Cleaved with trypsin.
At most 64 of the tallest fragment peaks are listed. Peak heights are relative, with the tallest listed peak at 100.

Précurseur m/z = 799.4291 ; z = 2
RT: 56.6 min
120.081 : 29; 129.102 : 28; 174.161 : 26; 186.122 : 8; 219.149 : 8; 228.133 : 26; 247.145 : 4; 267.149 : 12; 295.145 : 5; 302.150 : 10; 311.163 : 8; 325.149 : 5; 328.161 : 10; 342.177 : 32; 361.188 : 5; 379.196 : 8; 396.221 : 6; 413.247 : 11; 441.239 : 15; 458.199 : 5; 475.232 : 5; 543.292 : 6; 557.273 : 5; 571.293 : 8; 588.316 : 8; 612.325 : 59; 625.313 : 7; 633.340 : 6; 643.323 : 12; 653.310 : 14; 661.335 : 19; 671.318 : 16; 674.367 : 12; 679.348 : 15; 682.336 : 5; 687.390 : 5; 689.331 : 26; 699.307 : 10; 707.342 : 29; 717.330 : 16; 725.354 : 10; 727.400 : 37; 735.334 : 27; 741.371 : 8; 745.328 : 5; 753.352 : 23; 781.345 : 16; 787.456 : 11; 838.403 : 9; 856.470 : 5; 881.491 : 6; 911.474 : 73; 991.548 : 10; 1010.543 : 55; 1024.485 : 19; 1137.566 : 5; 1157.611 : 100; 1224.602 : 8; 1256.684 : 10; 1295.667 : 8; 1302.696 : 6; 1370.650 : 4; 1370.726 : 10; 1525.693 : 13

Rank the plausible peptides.
LNNVFVIGEPGRPW
Probability correct: 99%
Competing matches: none found

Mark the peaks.
120.081  immonium F
219.149  internal-VF-28
228.133  b2
247.145  internal-VF
302.150  y2
325.149  b3-17
328.161  internal-NNV
342.177  b3
361.188  internal-NVF
441.239  b4
475.232  internal-NNVF
571.293  b5-17
588.316  b5
612.325  y5
687.390  b6
741.371  y6
911.474  y8
1010.543  y9
1157.611  y10
1256.684  y11
1370.726  y12

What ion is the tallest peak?
That peak, m/z 1157.611, is y10: the last 10 residues (FVIGEPGRPW), charge 1+.

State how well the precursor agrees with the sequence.
By calculation the m/z is 799.4279, which means an error of +1.5 ppm.